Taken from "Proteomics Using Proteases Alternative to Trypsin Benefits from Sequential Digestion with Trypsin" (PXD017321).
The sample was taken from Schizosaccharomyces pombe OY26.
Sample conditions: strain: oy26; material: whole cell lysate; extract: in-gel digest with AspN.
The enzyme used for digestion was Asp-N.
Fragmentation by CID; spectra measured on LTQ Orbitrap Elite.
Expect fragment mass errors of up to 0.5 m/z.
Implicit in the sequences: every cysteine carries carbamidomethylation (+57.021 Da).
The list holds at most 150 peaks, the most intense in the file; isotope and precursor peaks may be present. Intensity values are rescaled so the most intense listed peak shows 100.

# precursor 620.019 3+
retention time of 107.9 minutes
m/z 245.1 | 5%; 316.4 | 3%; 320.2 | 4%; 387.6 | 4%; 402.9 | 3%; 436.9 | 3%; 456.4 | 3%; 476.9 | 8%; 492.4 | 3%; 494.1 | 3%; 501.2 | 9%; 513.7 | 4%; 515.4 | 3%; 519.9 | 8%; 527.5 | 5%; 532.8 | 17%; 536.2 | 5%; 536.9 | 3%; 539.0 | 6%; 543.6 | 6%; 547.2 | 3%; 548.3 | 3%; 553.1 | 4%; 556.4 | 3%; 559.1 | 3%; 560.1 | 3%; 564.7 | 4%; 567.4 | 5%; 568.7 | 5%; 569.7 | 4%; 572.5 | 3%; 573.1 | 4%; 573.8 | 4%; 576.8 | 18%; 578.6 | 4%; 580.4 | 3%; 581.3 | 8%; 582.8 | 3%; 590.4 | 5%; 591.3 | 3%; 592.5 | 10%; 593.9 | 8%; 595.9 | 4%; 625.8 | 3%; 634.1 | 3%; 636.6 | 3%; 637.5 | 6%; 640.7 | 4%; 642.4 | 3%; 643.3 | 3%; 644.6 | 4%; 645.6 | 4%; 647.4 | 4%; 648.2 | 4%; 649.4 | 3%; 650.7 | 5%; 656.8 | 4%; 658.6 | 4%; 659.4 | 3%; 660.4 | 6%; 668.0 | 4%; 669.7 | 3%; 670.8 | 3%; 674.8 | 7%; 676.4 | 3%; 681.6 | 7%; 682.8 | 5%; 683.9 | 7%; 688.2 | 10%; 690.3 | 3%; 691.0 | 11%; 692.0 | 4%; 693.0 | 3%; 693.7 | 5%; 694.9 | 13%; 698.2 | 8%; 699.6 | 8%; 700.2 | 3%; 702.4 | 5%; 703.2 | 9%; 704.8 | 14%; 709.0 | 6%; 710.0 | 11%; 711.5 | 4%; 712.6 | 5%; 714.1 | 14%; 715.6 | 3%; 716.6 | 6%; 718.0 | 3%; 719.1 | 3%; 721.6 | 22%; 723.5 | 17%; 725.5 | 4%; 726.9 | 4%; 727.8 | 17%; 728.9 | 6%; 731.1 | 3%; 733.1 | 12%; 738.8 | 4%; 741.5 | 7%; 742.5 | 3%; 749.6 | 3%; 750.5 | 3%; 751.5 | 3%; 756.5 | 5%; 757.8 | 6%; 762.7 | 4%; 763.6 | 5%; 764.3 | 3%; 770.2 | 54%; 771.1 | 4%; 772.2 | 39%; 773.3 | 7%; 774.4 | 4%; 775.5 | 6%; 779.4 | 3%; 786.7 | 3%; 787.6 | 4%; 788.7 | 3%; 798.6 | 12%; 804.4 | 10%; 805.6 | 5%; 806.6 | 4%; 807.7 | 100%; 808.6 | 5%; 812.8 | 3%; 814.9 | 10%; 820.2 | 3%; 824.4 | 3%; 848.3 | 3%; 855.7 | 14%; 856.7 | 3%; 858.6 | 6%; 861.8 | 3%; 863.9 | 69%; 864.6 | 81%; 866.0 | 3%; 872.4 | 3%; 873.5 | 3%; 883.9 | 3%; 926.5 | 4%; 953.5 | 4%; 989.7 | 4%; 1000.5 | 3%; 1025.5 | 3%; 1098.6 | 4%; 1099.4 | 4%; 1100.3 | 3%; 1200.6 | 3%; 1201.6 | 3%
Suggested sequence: DGFPRTVVQAEKLTALL
How sure: firm
Modified residues: none | Monoisotopic mass: 1857.0360 Da | Share of listed intensity explained: 29% | Bond coverage: 8 of 16 | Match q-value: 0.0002 | Measured neutral mass: 1857.035 Da | Order taken from the database: D1-F3, P4-V8, K12-T14
Fragment ions: 245.1 [y2], 501.2 [b9^2], 721.6 [b13^2 or y13^2], 770.2 [y14^2], 772.2 [b14^2], 787.6 [y7], 798.6 [b15-H2O^2], 807.7 [b15^2], 863.9 [b16^2], 872.4 [b8], 1000.5 [b9], 1200.6 [b11]